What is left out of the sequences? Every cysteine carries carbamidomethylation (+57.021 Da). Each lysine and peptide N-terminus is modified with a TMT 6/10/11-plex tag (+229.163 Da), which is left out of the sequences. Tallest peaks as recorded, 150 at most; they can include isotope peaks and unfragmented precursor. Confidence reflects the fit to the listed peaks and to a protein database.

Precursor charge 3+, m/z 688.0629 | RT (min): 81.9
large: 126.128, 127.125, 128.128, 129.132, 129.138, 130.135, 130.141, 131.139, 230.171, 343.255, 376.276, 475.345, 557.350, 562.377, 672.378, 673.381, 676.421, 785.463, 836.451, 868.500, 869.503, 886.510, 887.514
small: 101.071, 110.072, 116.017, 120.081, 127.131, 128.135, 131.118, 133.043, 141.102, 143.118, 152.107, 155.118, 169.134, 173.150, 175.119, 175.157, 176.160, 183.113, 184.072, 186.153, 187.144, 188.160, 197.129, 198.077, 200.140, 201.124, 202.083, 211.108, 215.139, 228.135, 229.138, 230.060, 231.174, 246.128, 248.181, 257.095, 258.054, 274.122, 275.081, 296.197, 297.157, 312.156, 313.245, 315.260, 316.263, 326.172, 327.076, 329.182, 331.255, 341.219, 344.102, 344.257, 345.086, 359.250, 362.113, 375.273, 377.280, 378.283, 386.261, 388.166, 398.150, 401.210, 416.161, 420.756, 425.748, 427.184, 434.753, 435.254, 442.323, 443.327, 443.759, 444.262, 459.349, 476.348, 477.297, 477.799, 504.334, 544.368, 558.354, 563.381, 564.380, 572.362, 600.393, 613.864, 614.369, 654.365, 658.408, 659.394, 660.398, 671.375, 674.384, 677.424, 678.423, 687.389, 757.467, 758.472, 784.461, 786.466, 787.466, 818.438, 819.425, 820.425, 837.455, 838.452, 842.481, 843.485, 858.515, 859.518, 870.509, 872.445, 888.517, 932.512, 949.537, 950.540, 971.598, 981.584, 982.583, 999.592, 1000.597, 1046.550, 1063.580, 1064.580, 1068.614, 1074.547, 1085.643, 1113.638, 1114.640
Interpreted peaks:
126.128 → reporter
127.125 → reporter
127.131 → reporter
128.128 → reporter
128.135 → reporter
129.132 → reporter
129.138 → reporter
130.135 → reporter
130.141 → reporter
131.139 → reporter
133.043 → C(cam) immonium
184.072 → NS-H2O internal
187.144 → LT-CO internal
197.129 → LT-H2O internal
200.140 → IN-CO internal
202.083 → NS internal
215.139 → LT internal
228.135 → IN internal
229.138 → IN internal+i
230.171 → intact tag
231.174 → intact tag+i
246.128 → LC-CO internal
274.122 → LC internal
275.081 → CN internal
315.260 → a1
316.263 → a1+i
329.182 → TIN internal
341.219 → INL internal
343.255 → b1
344.102 → CNS-H2O internal
344.257 → b1+i
359.250 → y1-NH3
362.113 → CNS internal
376.276 → y1
377.280 → y1+i
378.283 → y1+2i
388.166 → NLC internal
442.323 → b2
443.327 → b2+i
475.345 → y2
476.348 → y2+i
544.368 → y3-H2O
557.350 → b3
558.354 → b3+i
562.377 → y3
563.381 → y3+i
564.380 → y3+2i
654.365 → b4-H2O
658.408 → y4-H2O
659.394 → y4-NH3
660.398 → y4-NH3+i
672.378 → b4
673.381 → b4+i
674.384 → b4+2i
676.421 → y4
677.424 → y4+i
678.423 → y4+2i
757.467 → a5
758.472 → a5+i
785.463 → b5
786.466 → b5+i
787.466 → b5+2i
818.438 → y5-H2O
819.425 → y5-NH3
820.425 → y5-NH3+i
836.451 → y5
837.455 → y5+i
838.452 → y5+2i
858.515 → a6
859.518 → a6+i
868.500 → b6-H2O
869.503 → b6-H2O+i
870.509 → b6-H2O+2i
886.510 → b6
887.514 → b6+i
888.517 → b6+2i
932.512 → y6-NH3
949.537 → y6
950.540 → y6+i
971.598 → a7
981.584 → b7-H2O
982.583 → b7-H2O+i
999.592 → b7
1000.597 → b7+i
1046.550 → y7-NH3
1063.580 → y7
1064.580 → y7+i
1085.643 → a8
1113.638 → b8
1114.640 → b8+i
Match: IVDDLTINLCNSVK (confident, 99%)
Molecular formula: C84[13C]8H158N20[15N]2O28S; Theoretical neutral mass: 2061.1546 Da; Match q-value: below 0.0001; Observed mass: 2061.167 Da; Order not shown by the fragments: none

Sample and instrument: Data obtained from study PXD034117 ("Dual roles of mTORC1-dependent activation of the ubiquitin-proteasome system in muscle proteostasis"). Organism of origin: Mus musculus. Protease for the digest: trypsin. Recorded on Q Exactive HF.